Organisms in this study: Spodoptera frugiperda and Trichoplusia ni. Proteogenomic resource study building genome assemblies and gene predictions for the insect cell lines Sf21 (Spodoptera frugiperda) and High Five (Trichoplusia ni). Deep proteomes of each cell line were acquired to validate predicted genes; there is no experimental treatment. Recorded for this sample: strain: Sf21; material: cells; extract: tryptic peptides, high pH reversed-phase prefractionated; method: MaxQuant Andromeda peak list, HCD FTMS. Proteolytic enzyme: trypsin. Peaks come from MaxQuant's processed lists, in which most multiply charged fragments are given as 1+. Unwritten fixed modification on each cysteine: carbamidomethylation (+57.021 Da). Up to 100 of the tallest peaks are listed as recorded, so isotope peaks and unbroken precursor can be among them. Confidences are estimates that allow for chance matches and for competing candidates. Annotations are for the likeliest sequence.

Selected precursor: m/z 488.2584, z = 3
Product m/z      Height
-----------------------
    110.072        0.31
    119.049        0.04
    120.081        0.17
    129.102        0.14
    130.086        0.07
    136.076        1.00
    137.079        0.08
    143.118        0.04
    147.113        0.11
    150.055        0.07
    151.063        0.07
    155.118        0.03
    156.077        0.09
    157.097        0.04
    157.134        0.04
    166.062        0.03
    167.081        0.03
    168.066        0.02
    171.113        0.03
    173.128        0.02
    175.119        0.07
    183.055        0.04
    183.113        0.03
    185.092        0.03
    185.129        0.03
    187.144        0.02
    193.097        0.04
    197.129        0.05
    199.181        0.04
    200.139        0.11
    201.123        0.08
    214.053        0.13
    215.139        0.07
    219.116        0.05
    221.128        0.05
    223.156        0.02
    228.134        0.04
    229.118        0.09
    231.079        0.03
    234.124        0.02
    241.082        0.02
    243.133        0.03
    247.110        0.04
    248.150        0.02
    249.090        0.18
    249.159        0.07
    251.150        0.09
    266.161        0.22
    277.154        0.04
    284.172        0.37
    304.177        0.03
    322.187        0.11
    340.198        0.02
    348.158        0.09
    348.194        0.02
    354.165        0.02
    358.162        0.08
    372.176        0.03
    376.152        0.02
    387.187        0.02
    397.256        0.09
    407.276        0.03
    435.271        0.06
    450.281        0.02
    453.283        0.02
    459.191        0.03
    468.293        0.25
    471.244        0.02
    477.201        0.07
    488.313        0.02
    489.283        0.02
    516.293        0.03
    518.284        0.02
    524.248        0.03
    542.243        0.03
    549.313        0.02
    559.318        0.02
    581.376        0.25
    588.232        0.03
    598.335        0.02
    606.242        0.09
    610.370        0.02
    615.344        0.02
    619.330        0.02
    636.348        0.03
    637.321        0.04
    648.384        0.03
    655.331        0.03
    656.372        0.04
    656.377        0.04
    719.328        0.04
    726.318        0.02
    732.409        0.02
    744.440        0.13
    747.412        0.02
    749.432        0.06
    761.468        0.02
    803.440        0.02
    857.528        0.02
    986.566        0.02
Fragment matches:
m/z 147.113: y1
m/z 284.172: y2
m/z 397.256: y3
m/z 468.293: y4
m/z 581.376: y5
m/z 744.440: y6
m/z 857.528: y7
m/z 986.566: y8
m/z 249.090: b2
m/z 348.158: b3
m/z 477.201: b4
m/z 606.242: b5
m/z 719.328: b6
m/z 129.102: y1-H2O
m/z 130.086: y1-NH3
m/z 266.161: y2-H2O
m/z 450.281: y4-H2O
m/z 185.092: b2-CH4SO
m/z 231.079: b2-H2O
m/z 459.191: b4-H2O
m/z 542.243: b5-CH4SO
m/z 588.232: b5-H2O
m/z 655.331: b6-CH4SO
m/z 157.134: internal-LA-CO
m/z 185.129: internal-LA
m/z 201.123: internal-VE-CO
m/z 215.139: internal-EL-CO
m/z 219.116: internal-M[Oxidation]V-CO
m/z 223.156: internal-IH-CO
m/z 229.118: internal-VE
m/z 243.133: internal-EL
m/z 247.110: internal-M[Oxidation]V
m/z 249.159: internal-LY-CO
m/z 251.150: internal-IH
m/z 277.154: internal-LY
m/z 322.187: internal-AIH
m/z 348.194: internal-YLA
m/z 354.165: internal-EEL-H2O
m/z 358.162: internal-VEE
m/z 372.176: internal-EEL
m/z 376.152: internal-M[Oxidation]VE
m/z 435.271: internal-LAIH
m/z 471.244: internal-VEEL
m/z 110.072: imm H
m/z 136.076: imm Y
m/z 137.079: imm Y M+1
Call: TM[Oxidation]VEELYLAIHK
Estimated probability: 99%
Molecular formula: C66H107N15O20S
Monoisotopic mass: 1461.7538 Da
Mass error: -0.3 ppm
Matched intensity: 69%
Bonds covered: 10 of 11
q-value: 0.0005
Source protein: Cyclic GMP-AMP synthase-like receptor (LOC118261912, A0A2H1W736)
Location: 312-323
Neutral mass: 1461.753 Da